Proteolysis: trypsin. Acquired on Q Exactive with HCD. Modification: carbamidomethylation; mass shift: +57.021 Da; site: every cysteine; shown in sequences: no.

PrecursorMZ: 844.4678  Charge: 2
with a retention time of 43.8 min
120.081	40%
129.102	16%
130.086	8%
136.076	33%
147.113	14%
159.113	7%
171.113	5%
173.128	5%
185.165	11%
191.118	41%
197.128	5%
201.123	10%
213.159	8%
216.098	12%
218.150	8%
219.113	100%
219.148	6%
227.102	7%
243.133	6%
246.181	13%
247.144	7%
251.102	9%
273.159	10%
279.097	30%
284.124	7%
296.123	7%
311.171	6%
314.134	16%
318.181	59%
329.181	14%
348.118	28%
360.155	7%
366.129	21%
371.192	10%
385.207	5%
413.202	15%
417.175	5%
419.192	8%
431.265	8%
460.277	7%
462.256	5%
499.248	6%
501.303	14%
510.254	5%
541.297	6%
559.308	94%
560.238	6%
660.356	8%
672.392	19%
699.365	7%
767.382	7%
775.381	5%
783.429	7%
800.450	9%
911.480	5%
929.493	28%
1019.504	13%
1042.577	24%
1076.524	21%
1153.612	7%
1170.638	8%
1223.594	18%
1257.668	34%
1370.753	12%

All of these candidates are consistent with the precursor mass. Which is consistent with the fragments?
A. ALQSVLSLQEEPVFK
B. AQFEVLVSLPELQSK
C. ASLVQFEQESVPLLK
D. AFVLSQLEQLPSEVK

Answer: D

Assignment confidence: 0.99
Interpreted peaks: 120.081 -> immonium F; 129.102 -> y1-H2O; 130.086 -> y1-NH3; 147.113 -> y1; 173.128 -> int LS-CO; 185.165 -> int VL-CO; 191.118 -> a2; 201.123 -> int LS; 213.159 -> int VL; 216.098 -> int SQ; 219.113 -> b2; 219.148 -> int FV-CO; 243.133 -> int LE; 246.181 -> y2; 247.144 -> int FV; 296.123 -> int PSE-H2O; 311.171 -> int LSQ-H2O; 314.134 -> int PSE; 318.181 -> b3; 329.181 -> int LSQ; 371.192 -> int QLE; 413.202 -> int PSEV; 431.265 -> b4; 462.256 -> y4; 499.248 -> int QLEQ; 541.297 -> y5-H2O; 559.308 -> y5; 672.392 -> y6; 783.429 -> y7-NH3; 800.450 -> y7; 911.480 -> y8-H2O; 929.493 -> y8; 1042.577 -> y9; 1153.612 -> y10-NH3; 1170.638 -> y10; 1257.668 -> y11; 1370.753 -> y12